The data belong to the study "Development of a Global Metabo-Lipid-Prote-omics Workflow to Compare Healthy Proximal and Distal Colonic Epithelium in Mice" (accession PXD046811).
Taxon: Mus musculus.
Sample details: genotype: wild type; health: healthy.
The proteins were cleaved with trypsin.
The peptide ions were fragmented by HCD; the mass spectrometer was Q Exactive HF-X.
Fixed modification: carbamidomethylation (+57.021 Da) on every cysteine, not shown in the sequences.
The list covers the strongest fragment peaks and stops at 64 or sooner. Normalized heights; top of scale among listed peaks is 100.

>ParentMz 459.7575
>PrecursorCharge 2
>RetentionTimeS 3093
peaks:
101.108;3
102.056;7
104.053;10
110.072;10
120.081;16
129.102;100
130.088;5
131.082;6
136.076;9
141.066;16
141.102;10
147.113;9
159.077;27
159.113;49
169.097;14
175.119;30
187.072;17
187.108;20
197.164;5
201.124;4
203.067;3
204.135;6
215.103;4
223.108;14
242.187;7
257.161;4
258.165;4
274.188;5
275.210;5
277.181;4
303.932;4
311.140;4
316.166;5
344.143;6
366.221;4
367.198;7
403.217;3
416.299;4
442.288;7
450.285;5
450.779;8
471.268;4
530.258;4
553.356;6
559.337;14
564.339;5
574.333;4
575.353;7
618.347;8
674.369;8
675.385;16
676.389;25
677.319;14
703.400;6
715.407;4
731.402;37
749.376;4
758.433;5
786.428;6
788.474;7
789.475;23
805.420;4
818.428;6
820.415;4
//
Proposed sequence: LKFYYGK
How sure: high, 99%
Error: -0.7 ppm | Explained intensity: 28% | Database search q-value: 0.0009 | From protein: Lipid droplet-associated hydrolase (Ldah, Q8BVA5) | Position in protein: 264-270 | Residues the ladder does not order: none
Interpreted peaks: 101.108 Imm-K, 120.081 Imm-F, 129.102 y1-H2O, 130.088 y1-NH3, 136.076 Imm-Y, 147.113 y1, 187.108 y2-NH3, 204.135 y2, 242.187 b2, 367.198 y3, 403.217 y6^2+, 530.258 y4, 805.420 y6